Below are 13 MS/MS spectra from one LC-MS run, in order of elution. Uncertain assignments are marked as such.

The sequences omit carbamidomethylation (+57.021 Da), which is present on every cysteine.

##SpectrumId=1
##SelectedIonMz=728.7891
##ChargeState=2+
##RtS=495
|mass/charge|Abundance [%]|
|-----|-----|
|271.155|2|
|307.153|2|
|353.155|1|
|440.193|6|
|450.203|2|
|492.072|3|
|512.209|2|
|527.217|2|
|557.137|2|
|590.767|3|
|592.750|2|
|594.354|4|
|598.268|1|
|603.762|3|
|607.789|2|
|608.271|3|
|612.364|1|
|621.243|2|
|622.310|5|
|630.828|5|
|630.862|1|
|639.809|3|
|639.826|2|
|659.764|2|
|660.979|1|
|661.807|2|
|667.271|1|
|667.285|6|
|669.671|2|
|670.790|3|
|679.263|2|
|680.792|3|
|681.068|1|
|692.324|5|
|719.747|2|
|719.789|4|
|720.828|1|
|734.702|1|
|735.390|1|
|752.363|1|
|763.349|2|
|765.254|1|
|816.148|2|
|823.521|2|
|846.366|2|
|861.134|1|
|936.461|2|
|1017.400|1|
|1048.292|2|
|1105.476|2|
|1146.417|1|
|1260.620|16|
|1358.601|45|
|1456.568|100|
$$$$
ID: SGAHSSAS[+79.9663]PPRS[+79.9663]R - probable
Theoretical neutral mass: 1455.5657 Da
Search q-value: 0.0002
Source protein: Negative elongation factor E (NELFE, P18615)
Peak assignments: 353.155: b4, 440.193: b5, 527.217: b6, 592.750: b12-H3PO4^2+, 594.354: y5-H3PO4, 598.268: b7, 621.243: y10^2+, 667.285: b8-H3PO4, 692.324: y5, 719.789: precursor-H2O^2+, 765.254: b8, 1017.400: y8, 1456.568: precursor

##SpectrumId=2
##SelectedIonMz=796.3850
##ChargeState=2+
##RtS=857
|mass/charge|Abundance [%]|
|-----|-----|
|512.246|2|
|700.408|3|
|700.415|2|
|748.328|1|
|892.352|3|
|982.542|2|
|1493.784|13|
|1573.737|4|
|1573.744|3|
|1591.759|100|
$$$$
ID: LGASNS[+79.9663]PGQPNSVKR - uncertain; alternatively LGAS[+79.9663]NSPGQPNSVKR - outside chance
The fragments leave the site open.
Peak assignments for the first candidate: 512.246: b6-H3PO4, 700.408: y6, 892.352: b9, 982.542: y9, 1591.759: precursor

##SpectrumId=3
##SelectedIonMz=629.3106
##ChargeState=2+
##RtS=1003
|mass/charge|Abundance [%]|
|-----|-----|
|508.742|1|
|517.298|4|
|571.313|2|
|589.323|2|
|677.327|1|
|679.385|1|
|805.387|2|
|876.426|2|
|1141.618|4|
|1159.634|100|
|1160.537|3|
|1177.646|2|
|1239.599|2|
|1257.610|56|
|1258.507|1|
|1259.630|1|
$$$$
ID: GS[+79.9663]PTRPNPPVR - uncertain
Peak assignments: 517.298: y9^2+, 679.385: y6, 1257.610: precursor

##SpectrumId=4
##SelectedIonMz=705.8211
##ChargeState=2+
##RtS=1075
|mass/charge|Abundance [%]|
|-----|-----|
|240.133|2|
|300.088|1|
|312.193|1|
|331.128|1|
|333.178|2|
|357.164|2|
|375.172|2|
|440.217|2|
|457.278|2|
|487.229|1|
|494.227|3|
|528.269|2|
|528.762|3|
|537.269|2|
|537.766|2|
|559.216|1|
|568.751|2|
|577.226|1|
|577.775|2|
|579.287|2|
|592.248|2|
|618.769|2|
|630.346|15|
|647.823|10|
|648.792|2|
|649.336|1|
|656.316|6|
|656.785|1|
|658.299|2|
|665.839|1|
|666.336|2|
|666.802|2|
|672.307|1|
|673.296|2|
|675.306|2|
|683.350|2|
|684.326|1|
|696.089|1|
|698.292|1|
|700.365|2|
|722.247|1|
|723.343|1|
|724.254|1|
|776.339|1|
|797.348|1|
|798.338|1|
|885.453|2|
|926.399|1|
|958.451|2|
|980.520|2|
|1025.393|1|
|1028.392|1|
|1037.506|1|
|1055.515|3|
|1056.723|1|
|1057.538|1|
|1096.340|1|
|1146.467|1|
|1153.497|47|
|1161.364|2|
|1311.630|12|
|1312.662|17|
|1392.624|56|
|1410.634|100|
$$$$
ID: EKPCVS[+79.9663]PTVGEK - secure
Theoretical neutral mass: 1409.6262 Da
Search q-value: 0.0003
Source protein: Very large A-kinase anchor protein (CRYBG3, Q68DQ2)
Peak assignments: 240.133: b2-H2O, 333.178: y3, 528.269: y10-H3PO4^2+, 630.346: y6, 797.348: y7, 958.451: y9-H3PO4, 1037.506: b10-H3PO4, 1055.515: y10-H3PO4, 1153.497: y10, 1410.634: precursor

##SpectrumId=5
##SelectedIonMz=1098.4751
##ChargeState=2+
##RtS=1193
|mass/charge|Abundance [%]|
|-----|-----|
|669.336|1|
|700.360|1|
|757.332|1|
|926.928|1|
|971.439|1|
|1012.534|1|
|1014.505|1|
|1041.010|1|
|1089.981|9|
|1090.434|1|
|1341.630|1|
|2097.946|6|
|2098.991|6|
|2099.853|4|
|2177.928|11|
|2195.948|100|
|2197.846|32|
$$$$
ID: EESGVSVS[+79.9663]NSQPTNESHSIK - outside chance; alternatively EESGVS[+79.9663]VSNSQPTNESHSIK - outside chance; alternatively EES[+79.9663]GVSVSNSQPTNESHSIK - outside chance
The fragments leave the site open.
Peak assignments for the first candidate: 700.360: y6, 757.332: b8-H3PO4, 1089.981: precursor-NH3^2+, 1341.630: y12, 2195.948: precursor

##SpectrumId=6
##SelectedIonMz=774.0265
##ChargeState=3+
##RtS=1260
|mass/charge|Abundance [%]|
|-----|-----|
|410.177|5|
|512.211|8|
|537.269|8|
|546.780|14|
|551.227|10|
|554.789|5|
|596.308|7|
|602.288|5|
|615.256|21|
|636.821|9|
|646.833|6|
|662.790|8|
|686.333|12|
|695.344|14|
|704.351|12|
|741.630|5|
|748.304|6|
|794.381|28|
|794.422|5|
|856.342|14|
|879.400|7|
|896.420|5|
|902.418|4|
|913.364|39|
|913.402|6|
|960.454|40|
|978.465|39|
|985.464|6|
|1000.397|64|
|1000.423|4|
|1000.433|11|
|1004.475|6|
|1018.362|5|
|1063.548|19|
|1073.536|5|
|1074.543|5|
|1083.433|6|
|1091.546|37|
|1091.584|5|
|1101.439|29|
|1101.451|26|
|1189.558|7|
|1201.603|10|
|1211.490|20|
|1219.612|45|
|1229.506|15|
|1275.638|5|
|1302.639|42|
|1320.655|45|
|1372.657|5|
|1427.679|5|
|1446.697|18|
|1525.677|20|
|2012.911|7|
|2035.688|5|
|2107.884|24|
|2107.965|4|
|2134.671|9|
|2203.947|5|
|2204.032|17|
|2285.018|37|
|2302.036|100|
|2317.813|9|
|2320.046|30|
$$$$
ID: VLSANHGDPSIQTSGSEQTS[+79.9663]PK - favoured; alternatively VLSANHGDPSIQTSGSEQT[+79.9663]SPK - outside chance
The fragments leave the site open.
Source protein: Protein bicaudal C homolog 1 (BICC1, Q9H694)
Peak assignments for the first candidate: 410.177: SANH internal, 512.211: y4, 537.269: b11-H2O^2+, 551.227: y10^2+, 615.256: y11^2+, 662.790: y12-H2O^2+, 695.344: b14-H2O^2+, 704.351: b14^2+, 794.381: b8, 856.342: y7, 896.420: b18-NH3^2+, 902.418: y9-H3PO4, 913.364: y8, 960.454: b10-H2O, 978.465: b10, 1000.397: y9, 1063.548: a11, 1073.536: b11-H2O, 1074.543: b11-H2O iso1, 1083.433: y10-H2O, 1091.546: b11, 1101.451: y10, 1201.603: b12-H2O, 1211.490: y11-H2O, 1219.612: b12, 1229.506: y11, 1302.639: b13-H2O, 1320.655: b13, 1446.697: b15-H2O, 2107.884: y20, 2203.947: y21-NH3, 2320.046: precursor

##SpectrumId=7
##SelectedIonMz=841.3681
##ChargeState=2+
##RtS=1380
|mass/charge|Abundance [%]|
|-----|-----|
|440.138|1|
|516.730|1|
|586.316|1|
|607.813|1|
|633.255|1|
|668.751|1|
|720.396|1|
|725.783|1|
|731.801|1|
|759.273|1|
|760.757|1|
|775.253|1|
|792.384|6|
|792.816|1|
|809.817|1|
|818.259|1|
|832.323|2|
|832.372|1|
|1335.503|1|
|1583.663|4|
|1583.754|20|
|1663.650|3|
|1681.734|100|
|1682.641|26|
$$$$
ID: RLSSSES[+79.9663]EESYLSK - outside chance; alternatively RLSSS[+79.9663]ESEESYLSK - outside chance; alternatively RLSS[+79.9663]SESEESYLSK - outside chance; alternatively RLS[+79.9663]SSESEESYLSK - outside chance
The fragments leave the site open.
Peak assignments for the first candidate: 792.384: precursor-H3PO4^2+, 832.372: precursor-H2O^2+, 1335.503: b11, 1681.734: precursor

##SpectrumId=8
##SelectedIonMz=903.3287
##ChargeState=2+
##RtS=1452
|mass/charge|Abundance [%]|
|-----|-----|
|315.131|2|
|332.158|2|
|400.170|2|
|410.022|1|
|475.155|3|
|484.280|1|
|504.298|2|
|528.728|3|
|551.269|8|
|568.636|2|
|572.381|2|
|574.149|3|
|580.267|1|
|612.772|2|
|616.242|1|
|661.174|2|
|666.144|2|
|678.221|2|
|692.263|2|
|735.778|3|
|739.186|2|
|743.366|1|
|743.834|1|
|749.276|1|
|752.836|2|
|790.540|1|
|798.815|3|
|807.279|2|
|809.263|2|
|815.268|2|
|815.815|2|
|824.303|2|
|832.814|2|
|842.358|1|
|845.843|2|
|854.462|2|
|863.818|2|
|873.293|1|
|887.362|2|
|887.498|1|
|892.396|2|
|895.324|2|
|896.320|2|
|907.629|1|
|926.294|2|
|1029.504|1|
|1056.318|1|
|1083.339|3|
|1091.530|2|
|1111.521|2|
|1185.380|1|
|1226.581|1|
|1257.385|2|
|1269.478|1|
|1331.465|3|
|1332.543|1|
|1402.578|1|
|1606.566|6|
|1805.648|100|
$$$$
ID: AENCPY[+79.9663]MHGDFPCK - probable
Theoretical neutral mass: 1804.6409 Da
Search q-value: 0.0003
Source protein: Zinc finger CCCH domain-containing protein 4 (ZC3H4, Q9UPT8)
Peak assignments: 315.131: b3, 475.155: b4, 551.269: y4, 842.358: y7-H2O, 1083.339: b8, 1805.648: precursor

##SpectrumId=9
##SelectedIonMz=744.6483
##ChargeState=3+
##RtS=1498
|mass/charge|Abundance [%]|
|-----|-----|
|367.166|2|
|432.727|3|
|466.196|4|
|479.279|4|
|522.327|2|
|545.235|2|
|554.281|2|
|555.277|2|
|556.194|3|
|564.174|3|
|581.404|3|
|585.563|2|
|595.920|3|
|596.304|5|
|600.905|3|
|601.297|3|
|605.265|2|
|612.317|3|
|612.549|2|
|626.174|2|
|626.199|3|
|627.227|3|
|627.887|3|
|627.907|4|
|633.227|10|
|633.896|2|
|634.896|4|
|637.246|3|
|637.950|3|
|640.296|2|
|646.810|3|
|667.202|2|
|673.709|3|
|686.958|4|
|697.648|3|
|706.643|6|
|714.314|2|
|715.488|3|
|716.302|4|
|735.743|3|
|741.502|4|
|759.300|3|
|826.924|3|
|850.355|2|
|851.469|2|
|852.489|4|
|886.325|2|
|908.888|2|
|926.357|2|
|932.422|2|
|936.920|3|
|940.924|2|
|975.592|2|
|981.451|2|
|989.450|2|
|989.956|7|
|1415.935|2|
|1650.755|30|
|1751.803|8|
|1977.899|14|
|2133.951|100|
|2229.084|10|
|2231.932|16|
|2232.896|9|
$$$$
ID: SS[+79.9663]PETPPQESTCVDDIHPR - outside chance; alternatively S[+79.9663]SPETPPQESTCVDDIHPR - outside chance
The fragments leave the site open.
Peak assignments for the first candidate: 564.174: b5-H2O, 940.924: y16^2+, 989.450: y17^2+, 1650.755: y14, 1751.803: y15, 1977.899: y17, 2231.932: precursor

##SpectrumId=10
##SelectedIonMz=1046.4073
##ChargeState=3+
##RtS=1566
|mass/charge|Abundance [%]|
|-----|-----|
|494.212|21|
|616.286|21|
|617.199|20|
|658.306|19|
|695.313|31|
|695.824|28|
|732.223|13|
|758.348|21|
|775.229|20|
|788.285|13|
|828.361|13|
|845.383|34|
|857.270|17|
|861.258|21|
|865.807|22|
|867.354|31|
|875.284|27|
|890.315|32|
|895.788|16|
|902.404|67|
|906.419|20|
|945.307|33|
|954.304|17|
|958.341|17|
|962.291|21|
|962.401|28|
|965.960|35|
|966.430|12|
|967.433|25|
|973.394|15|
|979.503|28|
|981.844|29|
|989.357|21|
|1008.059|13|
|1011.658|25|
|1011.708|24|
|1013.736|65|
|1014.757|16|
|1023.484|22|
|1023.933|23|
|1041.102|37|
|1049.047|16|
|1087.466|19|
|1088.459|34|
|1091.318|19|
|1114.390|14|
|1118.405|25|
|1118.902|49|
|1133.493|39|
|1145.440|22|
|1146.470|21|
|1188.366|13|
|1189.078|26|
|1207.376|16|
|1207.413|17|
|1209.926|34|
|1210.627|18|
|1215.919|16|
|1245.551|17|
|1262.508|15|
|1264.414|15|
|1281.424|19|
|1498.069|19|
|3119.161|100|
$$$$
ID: GEADDEDDDEDGQDNQGTVTEGSSPAY[+79.9663]LK - favoured; alternatively GEADDEDDDEDGQDNQGTVTEGSS[+79.9663]PAYLK - outside chance
The fragments leave the site open.
Source protein: Protein polybromo-1 (PBRM1, Q86U86)
Peak assignments for the first candidate: 616.286: y11^2+, 617.199: b6, 658.306: y12-NH3^2+, 695.313: y13^2+, 732.223: b7, 758.348: y6, 828.361: y7-NH3, 845.383: y7, 902.404: y8, 962.291: b9, 966.430: y18^2+, 1013.736: precursor-H3PO4^3+, 1023.933: y19^2+, 1088.459: y20^2+, 1091.318: b10, 1188.366: b11-H2O

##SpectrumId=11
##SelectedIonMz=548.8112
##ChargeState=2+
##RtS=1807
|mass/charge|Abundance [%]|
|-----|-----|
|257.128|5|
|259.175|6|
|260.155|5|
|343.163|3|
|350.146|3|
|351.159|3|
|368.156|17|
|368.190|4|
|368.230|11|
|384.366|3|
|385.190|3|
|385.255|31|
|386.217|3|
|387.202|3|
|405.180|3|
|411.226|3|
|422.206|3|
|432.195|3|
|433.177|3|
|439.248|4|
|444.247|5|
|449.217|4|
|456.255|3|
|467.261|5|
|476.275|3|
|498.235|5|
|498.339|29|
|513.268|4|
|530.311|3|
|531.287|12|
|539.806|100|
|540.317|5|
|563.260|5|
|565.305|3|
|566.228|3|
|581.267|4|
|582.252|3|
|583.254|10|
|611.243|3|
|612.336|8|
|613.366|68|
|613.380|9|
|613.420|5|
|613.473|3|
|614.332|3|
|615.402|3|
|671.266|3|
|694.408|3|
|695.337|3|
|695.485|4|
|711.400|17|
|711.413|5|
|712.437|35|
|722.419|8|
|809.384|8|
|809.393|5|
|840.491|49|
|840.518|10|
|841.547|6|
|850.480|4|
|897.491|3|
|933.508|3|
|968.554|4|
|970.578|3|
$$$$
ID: QQQVDIPLR - secure
Theoretical neutral mass: 1095.6037 Da
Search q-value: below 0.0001
Source protein: Insulin-like growth factor 2 mRNA-binding protein 1 (IGF2BP1, Q9NZI8)
Peak assignments: 257.128: b2, 343.163: QVD internal, 368.156: b3-NH3, 368.230: y3-NH3, 385.255: y3, 498.339: y4, 539.806: precursor-H2O^2+, 581.267: b5-H2O, 582.252: b5-NH3, 613.366: y5, 695.337: b6-NH3, 712.437: y6, 840.491: y7, 968.554: y8

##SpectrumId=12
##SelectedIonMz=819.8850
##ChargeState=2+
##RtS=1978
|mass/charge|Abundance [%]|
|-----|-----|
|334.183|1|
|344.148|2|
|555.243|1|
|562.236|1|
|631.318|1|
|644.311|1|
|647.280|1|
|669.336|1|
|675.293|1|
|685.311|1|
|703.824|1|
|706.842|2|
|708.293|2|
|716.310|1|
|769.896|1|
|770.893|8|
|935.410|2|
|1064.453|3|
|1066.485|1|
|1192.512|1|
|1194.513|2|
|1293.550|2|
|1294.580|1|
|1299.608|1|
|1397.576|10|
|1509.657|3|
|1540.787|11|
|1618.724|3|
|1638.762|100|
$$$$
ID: KLPS[+79.9663]DSGDLEALEGK - uncertain; alternatively KLPSDS[+79.9663]GDLEALEGK - uncertain
The fragments leave the site open.
Source protein: Ribosome quality control complex subunit NEMF (NEMF, O60524)
Peak assignments for the first candidate: 669.336: b13-H3PO4^2+, 706.842: y14-H3PO4^2+, 708.293: b6, 770.893: precursor-H3PO4^2+, 1299.608: y13-H3PO4, 1397.576: y13, 1638.762: precursor

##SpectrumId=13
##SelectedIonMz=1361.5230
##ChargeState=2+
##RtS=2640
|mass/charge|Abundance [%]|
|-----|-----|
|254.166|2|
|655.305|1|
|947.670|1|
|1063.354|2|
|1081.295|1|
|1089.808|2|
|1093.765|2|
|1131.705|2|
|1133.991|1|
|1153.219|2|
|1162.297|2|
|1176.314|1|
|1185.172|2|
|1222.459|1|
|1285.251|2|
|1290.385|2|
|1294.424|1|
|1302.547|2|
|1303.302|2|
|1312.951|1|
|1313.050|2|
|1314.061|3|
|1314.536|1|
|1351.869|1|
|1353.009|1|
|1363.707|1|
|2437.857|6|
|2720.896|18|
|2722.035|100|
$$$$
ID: RPDY[+79.9663]APMESS[+79.9663]DEEDEEFQFIK - outside chance; alternatively RPDY[+79.9663]APMES[+79.9663]SDEEDEEFQFIK - outside chance; alternatively RPDYAPMES[+79.9663]S[+79.9663]DEEDEEFQFIK - outside chance
The fragments leave the site open.
Peak assignments for the first candidate: 254.166: b2, 1294.424: b10, 1353.009: precursor-NH3^2+, 2722.035: precursor

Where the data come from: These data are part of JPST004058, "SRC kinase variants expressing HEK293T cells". Sample organism: Homo sapiens. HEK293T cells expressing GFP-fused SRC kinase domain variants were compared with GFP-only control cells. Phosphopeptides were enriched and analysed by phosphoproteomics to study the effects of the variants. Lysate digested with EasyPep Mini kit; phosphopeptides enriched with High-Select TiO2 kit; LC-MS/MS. Recorded for this sample: strain: HEK293T; material: cell lysate; extract: TiO2 phosphopeptide enrichment. The protein sample was treated with trypsin for digestion.